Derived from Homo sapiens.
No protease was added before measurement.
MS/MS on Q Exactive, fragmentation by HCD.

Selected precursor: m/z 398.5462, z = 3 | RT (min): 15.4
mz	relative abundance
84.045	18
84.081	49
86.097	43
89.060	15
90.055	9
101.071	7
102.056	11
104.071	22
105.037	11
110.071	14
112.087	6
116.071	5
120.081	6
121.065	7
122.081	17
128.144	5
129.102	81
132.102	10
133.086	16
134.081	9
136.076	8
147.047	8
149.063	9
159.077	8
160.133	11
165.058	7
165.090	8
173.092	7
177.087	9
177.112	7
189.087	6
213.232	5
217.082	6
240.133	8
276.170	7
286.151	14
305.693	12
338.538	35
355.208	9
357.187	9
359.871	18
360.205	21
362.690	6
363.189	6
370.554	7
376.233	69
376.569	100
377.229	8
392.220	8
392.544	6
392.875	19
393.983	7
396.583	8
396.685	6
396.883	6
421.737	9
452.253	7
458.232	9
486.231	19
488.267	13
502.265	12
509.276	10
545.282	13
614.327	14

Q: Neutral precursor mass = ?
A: It comes to 1192.617 Da, via (m/z − 1.00728) × 3.

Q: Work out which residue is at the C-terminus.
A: Alanine, i.e. A.

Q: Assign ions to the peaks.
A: immonium E-H2O 84.05; immonium K-NH3 84.08; y1+ 90.06; immonium Q 101.07; immonium E 102.06; immonium R-NH3 112.09; immonium F 120.08; y2-H2O+ 159.08; y2+ 177.09; b2+ 286.15; b3+ 357.19; b6-H2O++ 362.69; b6-NH3++ 363.19; p-H2O+++ 392.54; p-NH3+++ 392.88; y4+ 452.25; b4+ 486.23; b8++ 509.28; b5+ 614.33

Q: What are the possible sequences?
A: REAEKQFKSA (very high)

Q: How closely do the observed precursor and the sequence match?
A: Calculation gives m/z 398.5473, hence an error of -2.7 ppm.

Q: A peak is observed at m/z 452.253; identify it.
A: You are looking at y4+ at m/z 452.253, which corresponds to the last 4 residues (FKSA), charge 1+.

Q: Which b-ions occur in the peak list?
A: b2, b3, b4, b5 and b8.

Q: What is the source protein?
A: Tetratricopeptide repeat protein 8 (TTC8, Q8TAM2), residues 268 to 277.